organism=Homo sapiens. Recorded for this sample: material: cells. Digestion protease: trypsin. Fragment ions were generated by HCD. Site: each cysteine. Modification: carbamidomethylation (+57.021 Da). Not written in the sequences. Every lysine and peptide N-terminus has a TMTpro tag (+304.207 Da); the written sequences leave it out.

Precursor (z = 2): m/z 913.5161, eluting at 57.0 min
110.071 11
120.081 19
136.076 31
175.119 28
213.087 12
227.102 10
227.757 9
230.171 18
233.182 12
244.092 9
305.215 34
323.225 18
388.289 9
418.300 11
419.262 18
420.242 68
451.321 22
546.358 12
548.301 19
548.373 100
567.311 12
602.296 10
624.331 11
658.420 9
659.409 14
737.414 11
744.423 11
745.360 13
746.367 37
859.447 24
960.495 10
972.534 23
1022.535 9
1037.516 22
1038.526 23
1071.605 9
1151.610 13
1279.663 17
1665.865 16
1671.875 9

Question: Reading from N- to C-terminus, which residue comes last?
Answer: K (lysine).

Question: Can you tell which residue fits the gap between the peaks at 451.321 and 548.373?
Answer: The observed gap, 97.052, agrees with the residue mass of proline (P), 97.053.

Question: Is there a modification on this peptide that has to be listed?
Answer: Yes, specifically deamidation on N1.

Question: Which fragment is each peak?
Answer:
548.373 y2
420.242 b1
305.215 cleaved tag
1038.526 b7 13C
1037.516 b7
451.321 y1
120.081 Imm-F
659.409 y3-17
567.311 b2
624.331 b3
737.414 b4
658.420 y3-18
1071.605 y7-18

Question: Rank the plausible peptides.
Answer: N[Deamidated]FGIGQDIQPK [almost certain, 99%]

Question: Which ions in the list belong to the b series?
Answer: b1, b2, b3, b4 and b7.